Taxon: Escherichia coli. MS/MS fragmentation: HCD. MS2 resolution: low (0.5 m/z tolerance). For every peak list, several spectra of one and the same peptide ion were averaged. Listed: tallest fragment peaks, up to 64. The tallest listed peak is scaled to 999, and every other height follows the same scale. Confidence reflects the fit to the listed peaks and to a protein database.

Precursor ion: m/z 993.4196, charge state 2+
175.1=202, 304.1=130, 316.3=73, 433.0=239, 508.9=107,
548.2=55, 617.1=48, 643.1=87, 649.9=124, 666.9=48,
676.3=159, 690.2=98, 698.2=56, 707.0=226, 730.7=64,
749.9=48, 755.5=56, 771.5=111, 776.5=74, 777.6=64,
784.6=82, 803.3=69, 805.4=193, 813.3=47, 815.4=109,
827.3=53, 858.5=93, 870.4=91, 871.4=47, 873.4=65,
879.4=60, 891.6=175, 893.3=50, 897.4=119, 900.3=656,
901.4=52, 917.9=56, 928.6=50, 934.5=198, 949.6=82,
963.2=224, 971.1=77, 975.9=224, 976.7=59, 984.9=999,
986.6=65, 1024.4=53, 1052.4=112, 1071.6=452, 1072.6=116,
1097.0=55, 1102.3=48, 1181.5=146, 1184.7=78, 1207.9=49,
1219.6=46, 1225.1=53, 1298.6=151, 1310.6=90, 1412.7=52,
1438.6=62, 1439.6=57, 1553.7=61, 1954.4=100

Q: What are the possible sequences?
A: ADEEENNLHEEKDEER (confident, 99%)

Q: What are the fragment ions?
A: 175.1 is y1; 304.1 is y2; 316.3 is b3; 433.0 is y3; 548.2 is y4; 649.9 is y10^2+; 676.3 is y5; 707.0 is y11^2+; 771.5 is y12^2+; 805.4 is y6; 891.6 is y14-H2O^2+; 897.4 is b8-H2O; 900.3 is y14^2+; 934.5 is y7; 984.9 is p-H2O^2+; 1024.4 is a9; 1052.4 is b9; 1071.6 is y8; 1072.6 is y8 isotope; 1181.5 is b10; 1184.7 is y9; 1298.6 is y10; 1310.6 is b11; 1412.7 is y11; 1438.6 is b12; 1439.6 is b12 isotope; 1553.7 is b13